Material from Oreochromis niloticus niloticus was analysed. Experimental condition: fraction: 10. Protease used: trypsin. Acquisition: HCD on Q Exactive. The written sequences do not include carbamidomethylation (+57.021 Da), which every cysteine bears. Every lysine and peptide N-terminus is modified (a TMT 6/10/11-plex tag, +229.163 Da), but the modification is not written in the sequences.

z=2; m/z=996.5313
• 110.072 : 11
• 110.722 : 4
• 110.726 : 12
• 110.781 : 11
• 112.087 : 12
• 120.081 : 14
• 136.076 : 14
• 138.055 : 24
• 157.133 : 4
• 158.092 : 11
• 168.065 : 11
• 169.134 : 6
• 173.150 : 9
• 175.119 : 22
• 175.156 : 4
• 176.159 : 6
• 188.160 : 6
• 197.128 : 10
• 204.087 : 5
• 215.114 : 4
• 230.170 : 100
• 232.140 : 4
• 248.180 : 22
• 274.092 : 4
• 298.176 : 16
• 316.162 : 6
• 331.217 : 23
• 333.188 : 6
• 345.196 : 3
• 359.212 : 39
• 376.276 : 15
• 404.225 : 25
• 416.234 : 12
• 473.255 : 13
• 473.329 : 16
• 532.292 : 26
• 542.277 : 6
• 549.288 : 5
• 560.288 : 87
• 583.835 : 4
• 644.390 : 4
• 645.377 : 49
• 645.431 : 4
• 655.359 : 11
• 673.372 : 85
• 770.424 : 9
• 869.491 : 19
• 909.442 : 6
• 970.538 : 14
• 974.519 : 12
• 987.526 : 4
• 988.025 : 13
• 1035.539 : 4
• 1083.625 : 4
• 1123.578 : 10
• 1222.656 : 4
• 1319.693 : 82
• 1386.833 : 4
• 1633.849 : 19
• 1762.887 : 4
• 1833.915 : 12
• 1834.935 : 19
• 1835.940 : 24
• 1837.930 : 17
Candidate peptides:
1. EGGSIPVTLTFQEATGR | confident
Theoretical neutral mass: 1991.0527 Da
Matched intensity: 72%
Bond coverage: 13 of 16
Source protein: Cytosolic non-specific dipeptidase (CNDP2, A0A669D7W7)
Protein positions: 433-449
Protein's organism: Oreochromis niloticus
Measured neutral mass: 1991.048 Da
Order taken from the database: T10-E13
Assignments: {"y1": 175.119, "y2": 232.140, "y3": 333.188, "y4": 404.225, "y8": 909.442, "y10": 1123.578, "y12": 1319.693, "y16": 1633.849, "b1": 359.212, "b2": 416.234, "b3": 473.255, "b4": 560.288, "b5": 673.372, "b6": 770.424, "b7": 869.491, "b8": 970.538, "b9": 1083.625, "y1-NH3": 158.092, "y2-NH3": 215.114, "y3-NH3": 316.162, "b4-H2O": 542.277, "b5-H2O": 655.359, "a1": 331.217, "a4": 532.292, "a5": 645.377, "prec-H2O^2": 987.526, "prec-NH3^2": 988.025, "internal PV-CO": 169.134, "internal PV": 197.128, "internal SIP": 298.176, "Imm-R-NH3": 112.087, "Imm-F": 120.081, "cleaved tag": 230.170}